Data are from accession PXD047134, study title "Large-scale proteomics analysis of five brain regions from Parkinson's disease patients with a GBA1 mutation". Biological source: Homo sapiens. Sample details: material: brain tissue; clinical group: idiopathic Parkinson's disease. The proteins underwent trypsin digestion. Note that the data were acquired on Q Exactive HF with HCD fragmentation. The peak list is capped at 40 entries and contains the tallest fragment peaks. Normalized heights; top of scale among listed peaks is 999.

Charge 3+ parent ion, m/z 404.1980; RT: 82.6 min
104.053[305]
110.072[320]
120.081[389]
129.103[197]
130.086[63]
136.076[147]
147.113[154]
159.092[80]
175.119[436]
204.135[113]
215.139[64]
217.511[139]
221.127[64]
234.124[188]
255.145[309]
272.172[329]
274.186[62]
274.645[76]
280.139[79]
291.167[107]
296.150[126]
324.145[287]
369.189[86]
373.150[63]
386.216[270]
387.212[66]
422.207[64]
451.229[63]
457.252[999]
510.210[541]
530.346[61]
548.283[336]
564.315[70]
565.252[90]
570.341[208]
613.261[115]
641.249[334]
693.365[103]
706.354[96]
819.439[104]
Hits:
- HWADMLANPR (prob. 99%)
PTMs: none
Elemental formula: C53H79N17O14S
Theoretical neutral mass: 1209.5713 Da
Error: +0.7 ppm
Intensity explained: 62%
Precursor neutral mass: 1209.572 Da
Identified fragments:
104.053[305] <immonium M>
110.072[320] <immonium H>
120.081[389] <?>
129.103[197] <?>
130.086[63] <?>
136.076[147] <?>
147.113[154] <?>
159.092[80] <immonium W>
175.119[436] <y1>
204.135[113] <?>
215.139[64] <?>
217.511[139] <?>
221.127[64] <?>
234.124[188] <?>
255.145[309] <y2-NH3>
272.172[329] <y2>
274.186[62] <?>
274.645[76] <?>
280.139[79] <?>
291.167[107] <?>
296.150[126] <a2>
324.145[287] <b2>
369.189[86] <y3-NH3>
373.150[63] <int(WAD)>
386.216[270] <y3>
387.212[66] <?>
422.207[64] <?>
451.229[63] <?>
457.252[999] <y4>
510.210[541] <b4>
530.346[61] <?>
548.283[336] <?>
564.315[70] <?>
565.252[90] <?>
570.341[208] <y5>
613.261[115] <a5>
641.249[334] <b5>
693.365[103] <?>
706.354[96] <?>
819.439[104] <?>